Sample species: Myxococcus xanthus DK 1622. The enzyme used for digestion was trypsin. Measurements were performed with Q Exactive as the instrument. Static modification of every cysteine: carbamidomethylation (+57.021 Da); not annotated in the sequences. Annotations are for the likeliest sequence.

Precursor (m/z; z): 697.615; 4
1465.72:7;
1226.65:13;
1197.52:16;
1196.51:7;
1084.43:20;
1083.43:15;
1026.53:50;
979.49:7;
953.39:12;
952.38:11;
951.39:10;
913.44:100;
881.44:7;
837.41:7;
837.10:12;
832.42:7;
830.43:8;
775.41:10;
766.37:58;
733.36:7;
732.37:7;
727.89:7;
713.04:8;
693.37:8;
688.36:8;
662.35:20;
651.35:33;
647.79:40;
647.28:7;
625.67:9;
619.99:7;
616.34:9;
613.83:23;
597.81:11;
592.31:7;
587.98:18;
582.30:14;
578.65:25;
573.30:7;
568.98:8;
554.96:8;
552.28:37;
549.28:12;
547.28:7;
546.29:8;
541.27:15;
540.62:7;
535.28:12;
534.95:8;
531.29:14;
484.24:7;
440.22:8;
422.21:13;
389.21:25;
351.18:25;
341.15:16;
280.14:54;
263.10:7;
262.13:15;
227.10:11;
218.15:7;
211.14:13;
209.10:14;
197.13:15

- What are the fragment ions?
  y2 +AK 218.15; y4 +GN 389.21; y5 +Y 552.28; y6 +V 651.35; y7 +D 766.37; y8 +F 913.44; y9 +L 1026.53; y13 1465.72; b3 +AAH 280.14; b4 +A 351.18; b5 +A 422.21; b8 +GLT 693.37; b9 +H 830.43; b11++ +HN 541.27; b12++ +I 597.81; b16+++ 554.96; b17+++ +V 587.98; b18+++ +L 625.67; b20+++ +FD 713.04; b3-H2O 262.13; internal AH 209.10; internal PE 227.10; internal FD 263.10; internal PEN 341.15; internal PENV 440.22

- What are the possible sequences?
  {"AAHAAGLTHHNIKPENVLFDVYGNAK": "99%"}

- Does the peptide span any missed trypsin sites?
  No site was missed.

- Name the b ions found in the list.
  b3, b4, b5, b8, b9, b11, b12, b16, b17, b18 and b20.